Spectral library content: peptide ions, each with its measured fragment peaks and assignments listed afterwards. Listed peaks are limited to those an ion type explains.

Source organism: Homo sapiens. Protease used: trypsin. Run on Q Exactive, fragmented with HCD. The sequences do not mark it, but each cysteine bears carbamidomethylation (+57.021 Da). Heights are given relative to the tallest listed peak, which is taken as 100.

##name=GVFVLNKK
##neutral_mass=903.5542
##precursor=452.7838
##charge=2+
120.081;56 [imm F]
129.102;100 [a2]
130.086;9 [y1-NH3]
147.113;13 [y1]
157.097;29 [b2]
275.206;6 [y2]
304.165;21 [b3]
374.738;51 [y6^2+]
389.247;11 [y3]
502.333;47 [y4]
601.400;35 [y5]
748.468;77 [y6]
ID confidence: 0.99